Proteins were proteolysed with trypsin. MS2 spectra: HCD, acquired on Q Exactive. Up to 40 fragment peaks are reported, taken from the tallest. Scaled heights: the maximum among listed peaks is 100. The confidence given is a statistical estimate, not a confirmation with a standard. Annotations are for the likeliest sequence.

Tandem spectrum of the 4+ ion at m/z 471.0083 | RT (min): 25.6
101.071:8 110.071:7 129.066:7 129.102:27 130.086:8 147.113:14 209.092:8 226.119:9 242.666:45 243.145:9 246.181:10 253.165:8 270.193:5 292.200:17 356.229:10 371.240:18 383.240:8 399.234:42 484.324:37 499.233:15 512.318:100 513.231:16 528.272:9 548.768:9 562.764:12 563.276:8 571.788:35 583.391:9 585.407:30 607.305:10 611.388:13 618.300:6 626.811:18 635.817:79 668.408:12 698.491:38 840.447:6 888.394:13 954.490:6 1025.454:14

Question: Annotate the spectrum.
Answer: {"147.113": "y1", "246.181": "y2", "383.240": "y3", "840.447": "y6", "954.490": "y7", "528.272": "y8 2+", "571.788": "y9 2+", "607.305": "y10 2+", "635.817": "y11 2+", "270.193": "b2", "399.234": "b3", "512.318": "b4", "611.388": "b5", "668.408": "b6", "129.102": "y1-H2O", "130.086": "y1-NH3", "563.276": "y9-NH3 2+", "626.811": "y11-H2O 2+", "253.165": "b2-NH3", "371.240": "a3", "484.324": "a4", "583.391": "a5", "101.071": "internal GA-CO", "129.066": "internal GA", "110.071": "imm(H)"}

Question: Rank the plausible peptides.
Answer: LREIVGASTNWRDHVK (99%)